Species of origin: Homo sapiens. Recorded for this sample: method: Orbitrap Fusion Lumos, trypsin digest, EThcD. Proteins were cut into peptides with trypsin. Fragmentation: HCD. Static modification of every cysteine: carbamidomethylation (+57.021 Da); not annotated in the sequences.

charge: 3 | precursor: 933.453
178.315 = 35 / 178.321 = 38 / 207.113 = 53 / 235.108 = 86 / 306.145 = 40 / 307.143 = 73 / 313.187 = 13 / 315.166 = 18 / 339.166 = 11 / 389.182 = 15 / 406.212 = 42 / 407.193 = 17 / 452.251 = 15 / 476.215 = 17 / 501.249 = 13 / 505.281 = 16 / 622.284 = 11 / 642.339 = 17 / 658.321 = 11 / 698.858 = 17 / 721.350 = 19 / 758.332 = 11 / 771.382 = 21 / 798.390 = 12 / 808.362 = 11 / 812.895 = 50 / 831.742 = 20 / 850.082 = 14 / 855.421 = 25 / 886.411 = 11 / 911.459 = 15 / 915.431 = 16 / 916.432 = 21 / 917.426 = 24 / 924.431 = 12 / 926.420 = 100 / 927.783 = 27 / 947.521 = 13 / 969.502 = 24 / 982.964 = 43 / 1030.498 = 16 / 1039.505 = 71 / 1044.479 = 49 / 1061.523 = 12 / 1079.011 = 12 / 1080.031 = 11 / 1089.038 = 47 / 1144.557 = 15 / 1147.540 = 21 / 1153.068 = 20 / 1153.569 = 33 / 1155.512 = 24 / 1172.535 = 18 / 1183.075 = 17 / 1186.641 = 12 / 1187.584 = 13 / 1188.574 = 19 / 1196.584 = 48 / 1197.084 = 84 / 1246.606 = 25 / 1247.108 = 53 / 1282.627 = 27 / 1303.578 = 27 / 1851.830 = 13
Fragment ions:
* 307.143 = y2 +CK
* 406.212 = y3 +V
* 505.281 = y4 +V
* 642.339 = y5 +H
* 771.382 = y6 +E
* 886.411 = y7 +D
* 1044.479 = y9 +GT
* 1172.535 = y10 +Q
* 1303.578 = y11 +M
* 1851.830 = y16
* 926.420 = y16++
* 982.964 = y17++ +L
* 1039.505 = y18++ +L
* 1089.038 = y19++ +V
* 1153.068 = y20++ +Q
* 1196.584 = y21++ +S
* 1247.108 = y22++ +T
* 831.742 = y22+++
* 1282.627 = y23++ +A
* 855.421 = y23+++
* 235.108 = b2 +YA
* 306.145 = b3 +A
* 407.193 = b4 +T
* 622.284 = b6 +SQ
* 721.350 = b7 +V
* 947.521 = b9 +LL
* 698.858 = b13++
* 1079.011 = b20++
* 1147.540 = b21++ +H
* 1197.084 = b22++ +V
* 1246.606 = b23++ +V
* 1155.512 = y10-NH3
* 1030.498 = y18-H2O++
* 1080.031 = y19-H2O++
* 1144.557 = y20-NH3++
* 1187.584 = y21-H2O++
* 389.182 = b4-H2O
* 476.215 = b5-H2O
* 207.113 = a2
* 927.783 = parent-NH3+++
* 313.187 = int PSK
* 315.166 = int SQV
* 1153.569 = y20++ isotope
Assignment: YAATSQVLLPSKDVMQGTDEHVVCK, carrying a sodium ion in place of a proton (+21.982 Da) at an undetermined site
Conf.: 90%
Protein: Immunoglobulin heavy constant mu (IGHM, P01871)
Taxon: Homo sapiens